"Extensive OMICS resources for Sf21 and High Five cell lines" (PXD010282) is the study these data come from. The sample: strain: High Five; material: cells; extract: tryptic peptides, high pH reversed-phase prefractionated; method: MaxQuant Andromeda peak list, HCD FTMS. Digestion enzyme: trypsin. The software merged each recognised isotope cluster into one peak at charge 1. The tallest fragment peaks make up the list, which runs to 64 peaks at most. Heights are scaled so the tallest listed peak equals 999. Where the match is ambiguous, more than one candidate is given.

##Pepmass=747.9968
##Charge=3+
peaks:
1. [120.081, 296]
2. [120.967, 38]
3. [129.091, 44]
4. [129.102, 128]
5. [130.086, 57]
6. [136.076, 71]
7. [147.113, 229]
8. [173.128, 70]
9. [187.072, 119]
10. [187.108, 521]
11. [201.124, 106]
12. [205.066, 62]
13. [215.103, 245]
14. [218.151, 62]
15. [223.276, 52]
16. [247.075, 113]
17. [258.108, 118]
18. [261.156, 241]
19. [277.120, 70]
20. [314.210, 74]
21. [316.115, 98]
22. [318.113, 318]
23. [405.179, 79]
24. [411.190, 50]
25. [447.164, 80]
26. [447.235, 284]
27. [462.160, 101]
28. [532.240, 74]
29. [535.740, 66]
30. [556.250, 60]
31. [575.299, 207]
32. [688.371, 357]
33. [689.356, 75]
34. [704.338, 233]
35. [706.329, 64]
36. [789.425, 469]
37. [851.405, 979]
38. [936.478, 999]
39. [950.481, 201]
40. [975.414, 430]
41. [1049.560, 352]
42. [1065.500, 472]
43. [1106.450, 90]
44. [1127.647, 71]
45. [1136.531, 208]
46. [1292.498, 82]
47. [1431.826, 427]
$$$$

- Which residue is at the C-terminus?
  It is lysine (K).

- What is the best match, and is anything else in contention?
  1. DVLGM[+15.9949]EQGEMADVFEQWNK (prob. 95%)

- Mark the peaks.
  120.08 F immonium
129.10 y(1)-H2O
130.09 y(1)-NH3
147.11 y(1)
187.07 GE internal
187.11 a(2)
205.07 GM[+15.9949] internal
215.10 b(2)
258.11 EQ internal
261.16 y(2)
277.12 FE internal
318.11 GEM internal
405.18 FEQ internal
447.24 y(3)
532.24 b(5)
575.30 y(4)
704.34 y(5)
851.41 y(6)
950.48 y(7)
975.41 b(9)
1065.50 y(8)
1106.45 b(10)
1136.53 y(9)

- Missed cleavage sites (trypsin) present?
  No missed sites.